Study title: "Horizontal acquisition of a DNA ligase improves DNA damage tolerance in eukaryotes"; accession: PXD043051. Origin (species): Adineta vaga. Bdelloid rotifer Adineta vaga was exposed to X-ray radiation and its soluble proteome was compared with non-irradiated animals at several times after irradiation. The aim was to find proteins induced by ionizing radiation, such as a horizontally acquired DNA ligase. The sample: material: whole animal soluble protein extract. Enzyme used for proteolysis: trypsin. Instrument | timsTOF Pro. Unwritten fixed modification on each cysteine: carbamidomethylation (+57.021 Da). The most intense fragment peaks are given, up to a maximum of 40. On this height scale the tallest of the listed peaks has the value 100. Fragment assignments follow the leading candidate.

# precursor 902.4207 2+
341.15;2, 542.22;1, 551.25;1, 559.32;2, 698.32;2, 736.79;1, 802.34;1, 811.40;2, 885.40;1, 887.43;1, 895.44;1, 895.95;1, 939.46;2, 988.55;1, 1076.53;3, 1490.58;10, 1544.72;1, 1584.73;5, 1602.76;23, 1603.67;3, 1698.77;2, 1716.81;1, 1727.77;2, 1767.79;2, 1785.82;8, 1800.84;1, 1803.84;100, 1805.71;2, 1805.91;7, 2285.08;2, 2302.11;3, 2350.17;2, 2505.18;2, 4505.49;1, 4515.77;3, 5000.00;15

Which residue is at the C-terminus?
K, lysine.

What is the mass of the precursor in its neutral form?
1802.827 Da, obtained as 2 × (m/z − 1.00728).

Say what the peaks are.
* 542.22 = b5
* 551.25 = y5
* 698.32 = y6
* 811.40 = y7
* 939.46 = y8
* 1076.53 = y9
* 1584.73 = y14-H2O
* 1602.76 = y14
* 1716.81 = y15
* 1803.84 = precursor

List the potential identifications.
{"SNPNESVHQLFMDGTK": "99%"}